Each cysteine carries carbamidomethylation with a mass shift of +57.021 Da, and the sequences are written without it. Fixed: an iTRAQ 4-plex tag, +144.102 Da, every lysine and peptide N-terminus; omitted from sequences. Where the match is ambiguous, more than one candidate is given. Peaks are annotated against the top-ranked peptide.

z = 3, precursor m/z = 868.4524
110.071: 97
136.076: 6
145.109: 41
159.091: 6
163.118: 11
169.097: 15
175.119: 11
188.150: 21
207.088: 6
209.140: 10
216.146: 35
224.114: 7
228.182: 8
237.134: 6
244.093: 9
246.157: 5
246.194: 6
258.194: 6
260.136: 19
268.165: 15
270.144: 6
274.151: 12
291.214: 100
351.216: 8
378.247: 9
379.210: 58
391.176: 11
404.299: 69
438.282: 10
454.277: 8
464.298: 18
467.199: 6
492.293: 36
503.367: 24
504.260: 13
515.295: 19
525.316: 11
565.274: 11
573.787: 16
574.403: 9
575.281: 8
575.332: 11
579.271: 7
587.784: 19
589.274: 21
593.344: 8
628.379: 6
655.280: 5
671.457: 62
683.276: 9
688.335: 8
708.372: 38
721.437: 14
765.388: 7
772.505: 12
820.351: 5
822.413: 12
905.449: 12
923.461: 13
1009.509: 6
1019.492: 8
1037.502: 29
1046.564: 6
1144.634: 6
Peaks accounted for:
| m/z | ion |
|---|---|
| 110.07 | immonium H |
| 136.08 | immonium Y |
| 145.11 | whole tag |
| 159.09 | immonium W |
| 169.10 | int PA |
| 188.15 | a1 |
| 209.14 | int HV-CO |
| 216.15 | b1 |
| 237.13 | int HV |
| 244.09 | int DQ |
| 268.17 | int PAV |
| 270.14 | int TPA |
| 291.21 | y1 |
| 351.22 | a2 |
| 378.25 | y6-NH3^2 |
| 379.21 | b2 |
| 404.30 | y2 |
| 464.30 | a3 |
| 492.29 | b3 |
| 503.37 | y3 |
| 574.40 | y4 |
| 575.33 | b4-H2O |
| 579.27 | b10-NH3^2 |
| 587.78 | b10^2 |
| 593.34 | b4 |
| 671.46 | y5 |
| 708.37 | b5 |
| 765.39 | b6 |
| 772.51 | y6 |
| 822.41 | b7 |
| 905.45 | b8-H2O |
| 923.46 | b8 |
| 1009.51 | a9 |
| 1019.49 | b9-H2O |
| 1037.50 | b9 |
| 1144.63 | y9 |
First choice: AYITDGGTNHVWDQETPAVLK (confidence 99%)
Elemental formula: C111[13C]6H179N29[15N]2O36 | Monoisotopic mass: 2602.3271 Da | Error: +3.2 ppm | Matched intensity: 75% | Bond coverage: 17 of 20 | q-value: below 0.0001 | Source protein: Dynein axonemal heavy chain 8 (Dnah8, Q91XQ0) | Position in protein: 542-562 | Organism: Mus musculus

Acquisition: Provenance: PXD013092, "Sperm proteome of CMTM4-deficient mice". Sample species: Mus musculus. The sample: material: sperm; itraq mix: Cmtm4 knockout and wild type. Protein cleavage by trypsin. Spectra were acquired on Q Exactive.